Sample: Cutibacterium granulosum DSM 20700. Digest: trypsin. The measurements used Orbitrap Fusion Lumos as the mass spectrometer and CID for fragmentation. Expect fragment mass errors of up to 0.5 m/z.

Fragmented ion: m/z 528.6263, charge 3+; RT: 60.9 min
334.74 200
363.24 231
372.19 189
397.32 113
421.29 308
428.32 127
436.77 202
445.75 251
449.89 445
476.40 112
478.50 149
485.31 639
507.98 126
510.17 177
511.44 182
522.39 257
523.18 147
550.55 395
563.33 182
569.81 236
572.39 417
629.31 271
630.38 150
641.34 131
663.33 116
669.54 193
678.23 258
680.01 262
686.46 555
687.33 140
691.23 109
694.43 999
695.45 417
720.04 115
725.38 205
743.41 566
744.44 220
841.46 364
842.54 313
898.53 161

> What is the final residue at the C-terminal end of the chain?
K (lysine).

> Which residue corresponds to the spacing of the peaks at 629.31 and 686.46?
Here the gap is 57.15, a match for glycine (G) with its residue mass of 57.02.

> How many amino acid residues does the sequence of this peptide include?
The peptide has 17 residues.

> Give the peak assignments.
428.32: y4
485.31: y5 +G
572.39: y6 +S
629.31: y7 +G
686.46: y8 +G
743.41: y9 +G
372.19: y9²⁺
445.75: y10²⁺ +F
511.44: y11²⁺ +M
563.33: b6
694.43: b7 +M
841.46: b8 +F
421.29: b8²⁺
898.53: b9 +G
449.89: b9²⁺
478.50: b10²⁺ +G
550.55: b12²⁺ +GS
663.33: b15²⁺ +GPA
725.38: y9-H2O
569.81: b13-H2O²⁺
687.33: y8 iso1
695.45: b7 iso1
744.44: y9 iso1

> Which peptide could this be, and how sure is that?
APLAPIMFGGGSGPALK (confident)

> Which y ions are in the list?
y4, y5, y6, y7, y8, y9, y10 and y11.

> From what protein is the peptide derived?
Biotin carboxyl carrier protein of methylmalonyl-CoA:Pyruvate transcarboxylase (H641_04598, U1GJH0), residues 24 to 40.

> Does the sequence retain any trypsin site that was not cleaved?
Zero missed sites.

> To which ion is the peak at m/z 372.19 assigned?
m/z 372.19 is due to y9²⁺, that is, the last 9 residues (GGGSGPALK), charge 2+.